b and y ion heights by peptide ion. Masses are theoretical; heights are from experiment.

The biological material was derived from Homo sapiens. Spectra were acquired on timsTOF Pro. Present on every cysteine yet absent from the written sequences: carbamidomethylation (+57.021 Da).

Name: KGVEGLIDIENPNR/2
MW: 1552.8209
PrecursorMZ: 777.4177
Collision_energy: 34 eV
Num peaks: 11
386.215 806 y3
584.340 999 b6
629.300 736 y5
697.424 175 b7
812.451 350 b8
857.411 350 y7
970.495 666 y8
1140.601 771 y10
1168.621 876 b11
1269.643 315 y11
1425.733 824 y13

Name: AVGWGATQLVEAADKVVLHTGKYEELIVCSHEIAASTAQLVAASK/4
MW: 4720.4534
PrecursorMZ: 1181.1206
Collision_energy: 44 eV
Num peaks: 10
376.219 312 y4
475.287 687 y5
542.272 812 b6
716.430 999 y7
771.378 562 b8
1035.057 734 y20 2+
1046.584 343 y11
1183.611 406 b12
1245.631 796 y23 2+
1327.185 328 b25 2+

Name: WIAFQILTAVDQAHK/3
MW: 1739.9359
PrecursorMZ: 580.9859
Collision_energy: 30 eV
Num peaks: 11
284.172 674 y2
300.171 437 b2
371.208 112 b3
598.294 912 y5
646.335 599 b5
685.875 662 y12 2+
697.363 112 y6
768.400 250 y7
869.448 125 y8
982.532 999 y9
1095.616 337 y10

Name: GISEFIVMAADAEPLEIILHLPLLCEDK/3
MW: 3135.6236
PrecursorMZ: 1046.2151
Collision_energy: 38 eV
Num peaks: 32
258.145 572 b3
387.187 367 b4
534.256 495 b5
562.792 290 y9 2+
619.334 290 y10 2+
647.340 999 b6
664.297 179 y5
732.418 282 y12 2+
746.408 444 b7
874.434 640 y7
877.449 350 b8
902.008 384 y15 2+
948.486 487 b9
966.529 350 y16 2+
987.518 213 y8
1002.048 435 y17 2+
1019.523 401 b10
1059.561 435 y18 2+
1095.080 640 y19 2+
1130.598 777 y20 2+
1132.106 367 b21 2+
1134.550 461 b11
1196.119 487 y21 2+
1205.587 188 b12
1245.653 307 y22 2+
1302.195 350 y23 2+
1334.630 307 b13
1350.745 444 y11
1375.729 333 y24 2+
1438.253 154 b26 2+
1483.766 640 y26 2+
1495.766 85 b27 2+

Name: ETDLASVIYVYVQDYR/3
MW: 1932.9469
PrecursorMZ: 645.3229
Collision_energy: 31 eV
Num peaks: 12
338.182 588 y2
453.209 657 y3
530.246 712 b5
581.268 985 y4
680.336 999 y5
716.346 684 b7
829.430 739 b8
843.400 753 y6
942.468 493 y7
992.494 739 b9
1105.531 137 y8
1218.615 862 y9